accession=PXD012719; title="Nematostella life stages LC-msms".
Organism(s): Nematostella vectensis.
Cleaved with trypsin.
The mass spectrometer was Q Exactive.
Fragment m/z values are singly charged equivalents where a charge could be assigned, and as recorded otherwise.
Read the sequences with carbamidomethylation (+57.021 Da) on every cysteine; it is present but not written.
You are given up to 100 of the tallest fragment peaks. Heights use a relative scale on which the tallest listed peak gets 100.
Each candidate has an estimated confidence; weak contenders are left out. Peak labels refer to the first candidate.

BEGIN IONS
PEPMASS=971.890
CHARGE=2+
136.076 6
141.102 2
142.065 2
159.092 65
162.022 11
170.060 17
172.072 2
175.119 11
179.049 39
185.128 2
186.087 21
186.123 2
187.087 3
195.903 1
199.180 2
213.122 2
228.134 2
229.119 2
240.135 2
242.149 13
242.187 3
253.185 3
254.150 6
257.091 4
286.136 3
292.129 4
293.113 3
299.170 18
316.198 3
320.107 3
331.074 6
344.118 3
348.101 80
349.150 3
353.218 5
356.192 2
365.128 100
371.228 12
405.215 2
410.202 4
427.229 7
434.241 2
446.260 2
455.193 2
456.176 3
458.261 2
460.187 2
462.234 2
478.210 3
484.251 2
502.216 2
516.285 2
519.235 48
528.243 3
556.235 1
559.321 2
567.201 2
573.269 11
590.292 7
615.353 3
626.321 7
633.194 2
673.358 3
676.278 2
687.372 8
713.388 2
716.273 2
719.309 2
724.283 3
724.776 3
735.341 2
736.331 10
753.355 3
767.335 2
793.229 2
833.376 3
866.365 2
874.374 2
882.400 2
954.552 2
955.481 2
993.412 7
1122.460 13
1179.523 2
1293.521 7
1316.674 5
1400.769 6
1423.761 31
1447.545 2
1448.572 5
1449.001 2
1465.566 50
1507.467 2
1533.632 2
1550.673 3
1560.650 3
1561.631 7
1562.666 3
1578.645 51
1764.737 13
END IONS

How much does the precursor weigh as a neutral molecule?
Evaluating 2 × (m/z − 1.00728) gives 1941.765 Da.

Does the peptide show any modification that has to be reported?
None.

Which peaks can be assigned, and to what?
179.049	y1
365.128	y2
478.210	y3
242.187	b2
371.228	b3
458.261	b4
673.358	b6
833.376	b7
993.412	b8
1122.460	b9
1293.521	b11
1465.566	b13
1578.645	b14
1764.737	b15
353.218	b3-H2O
1447.545	b13-H2O
724.283	b13-H2O^2+
724.776	b13-NH3^2+
1560.650	b14-H2O
1561.631	b14-NH3
172.072	int(GN)
229.119	int(DI)
344.118	int(GNGD)
159.092	imm W

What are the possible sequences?
KLESTNCCEGNGDIWC
Confidence: secure, 99%

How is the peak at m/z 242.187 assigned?
Ion b2 is the peak at m/z 242.187: the first 2 residues (KL), charge 1+.

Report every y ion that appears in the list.
y1, y2 and y3.